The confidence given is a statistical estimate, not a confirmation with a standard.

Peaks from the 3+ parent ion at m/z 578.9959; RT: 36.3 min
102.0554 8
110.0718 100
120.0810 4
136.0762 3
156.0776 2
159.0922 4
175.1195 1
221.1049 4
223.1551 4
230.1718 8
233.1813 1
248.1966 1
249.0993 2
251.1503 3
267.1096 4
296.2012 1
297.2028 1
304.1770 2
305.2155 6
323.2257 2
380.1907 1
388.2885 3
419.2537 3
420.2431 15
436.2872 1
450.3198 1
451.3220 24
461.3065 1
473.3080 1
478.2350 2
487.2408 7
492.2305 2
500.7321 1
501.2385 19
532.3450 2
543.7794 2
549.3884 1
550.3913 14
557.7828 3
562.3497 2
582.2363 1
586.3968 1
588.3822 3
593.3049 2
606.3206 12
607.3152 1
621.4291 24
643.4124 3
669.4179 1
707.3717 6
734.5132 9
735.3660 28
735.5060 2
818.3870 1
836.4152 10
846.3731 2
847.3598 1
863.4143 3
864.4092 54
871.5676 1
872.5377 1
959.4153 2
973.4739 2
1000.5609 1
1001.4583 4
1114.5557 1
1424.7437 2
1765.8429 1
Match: [+42.0106]-M[+15.9949]GREQDLILAVK[+304.2071]
Confidence: 90%
Mods: acetylation on the N-terminus, oxidation on M1 and a TMTpro tag on K12 | Elemental formula: C69[13C]7H132N18[15N]2O23S | Precursor error: -0.7 ppm | Share of listed intensity explained: 25% | Backbone bonds with an ion: 4 of 11 | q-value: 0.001 | Protein match: Caskin-2 (Caskin2, Q8VHK1) | Position in protein: 1-12 | Species: Mus musculus | Observed mass: 1733.966 Da
Fragment annotation: y1 +K[+304.2071] 451.3220; y2 +V 550.3913; y3 +A 621.4291; y4 +L 734.5132; b8++ 501.2385; b9 +L 1114.5557; b9++ 557.7828; b10++ +A 593.3049; b8-H2O++ 492.2305; E immonium 102.0554; intact tag 305.2155

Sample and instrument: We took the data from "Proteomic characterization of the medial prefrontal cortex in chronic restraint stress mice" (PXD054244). This sample is of Mus musculus origin. Experimental condition: material: medial prefrontal cortex. Enzyme used for proteolysis: trypsin. The measurements were made on Orbitrap Fusion Lumos.